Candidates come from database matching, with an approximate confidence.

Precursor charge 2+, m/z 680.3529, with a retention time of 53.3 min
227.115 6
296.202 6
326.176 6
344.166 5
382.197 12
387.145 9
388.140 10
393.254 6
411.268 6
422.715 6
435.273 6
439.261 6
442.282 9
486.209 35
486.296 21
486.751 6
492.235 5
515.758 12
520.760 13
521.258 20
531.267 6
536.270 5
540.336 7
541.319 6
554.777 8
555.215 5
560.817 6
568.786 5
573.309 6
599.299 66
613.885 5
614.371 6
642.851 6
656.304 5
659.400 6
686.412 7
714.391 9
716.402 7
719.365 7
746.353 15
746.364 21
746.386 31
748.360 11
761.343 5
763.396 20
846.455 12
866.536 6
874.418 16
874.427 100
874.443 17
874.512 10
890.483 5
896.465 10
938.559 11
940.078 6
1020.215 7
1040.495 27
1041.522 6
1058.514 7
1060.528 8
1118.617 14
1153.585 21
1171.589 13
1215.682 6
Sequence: C[Carbamidomethyl]PEVLFQPSLIG 85%; else something unlisted 15%
Modified residues: carbamidomethylation on C1
Elemental formula: C62H98N14O18S
Calculated mass: 1358.6904 Da
Backbone bonds with an ion: 5 of 11
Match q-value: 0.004
Observed mass: 1358.691 Da
Residues whose order the peaks leave open: C1-V4, L5-F6, P8-S9, I11-G12
Peak labels: 486.209 (b4) | 1040.495 (b9-H2O) | 486.296 (y5) | 1153.585 (b10-H2O) | 874.418 (b7) | 746.353 (b6) | 1171.589 (b10) | 874.512 (y8) | 714.391 (internal PEVLFQ) | 1058.514 (b9) | 326.176 (internal PEV) | 439.261 (internal PEVL)

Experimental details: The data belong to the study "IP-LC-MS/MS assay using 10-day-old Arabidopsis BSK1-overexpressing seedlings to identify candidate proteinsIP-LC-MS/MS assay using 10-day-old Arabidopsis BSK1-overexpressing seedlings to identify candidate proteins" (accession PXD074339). Sample source (organism): Arabidopsis thaliana. The study seeks proteins that interact with the kinase BSK1 in Arabidopsis. The sample was digested using trypsin. Acquisition details: instrument timsTOF Pro, fragmentation CID.